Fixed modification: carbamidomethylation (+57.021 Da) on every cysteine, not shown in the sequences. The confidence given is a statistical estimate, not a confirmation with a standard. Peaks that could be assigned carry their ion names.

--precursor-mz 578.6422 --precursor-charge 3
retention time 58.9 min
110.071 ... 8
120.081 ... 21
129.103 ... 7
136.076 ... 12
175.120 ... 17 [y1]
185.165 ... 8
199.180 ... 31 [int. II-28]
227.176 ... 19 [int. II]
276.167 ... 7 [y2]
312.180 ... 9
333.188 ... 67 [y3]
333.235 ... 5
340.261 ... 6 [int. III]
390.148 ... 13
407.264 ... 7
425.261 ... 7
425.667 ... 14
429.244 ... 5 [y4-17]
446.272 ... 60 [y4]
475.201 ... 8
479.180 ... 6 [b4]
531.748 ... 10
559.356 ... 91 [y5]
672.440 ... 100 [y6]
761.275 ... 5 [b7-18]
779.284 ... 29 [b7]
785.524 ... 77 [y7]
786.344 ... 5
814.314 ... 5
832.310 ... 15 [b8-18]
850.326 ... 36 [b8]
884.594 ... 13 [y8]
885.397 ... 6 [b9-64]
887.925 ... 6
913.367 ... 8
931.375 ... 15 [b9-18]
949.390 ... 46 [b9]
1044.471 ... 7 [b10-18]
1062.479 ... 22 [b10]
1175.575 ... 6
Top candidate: TTM[+15.9949]EGQDAVIIILGTR
Probability correct: 0.99
PTMs: oxidation on M3; Molecular formula: C73H128N20O26S; Theoretical neutral mass: 1732.9029 Da; Bonds covered: 10 of 15; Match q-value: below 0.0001; Observed mass: 1732.905 Da; Order not fixed by the main ion series: T1-E4, G5-D7

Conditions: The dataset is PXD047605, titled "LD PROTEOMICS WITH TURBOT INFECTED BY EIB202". Taxonomy: Scophthalmus maximus. Sample conditions: material: liver lipid droplets; time: 48 hours post-injection; treatment: PBS injection (control). Enzymatic digestion was performed using trypsin. Instrument = Q Exactive HF; fragmentation = HCD.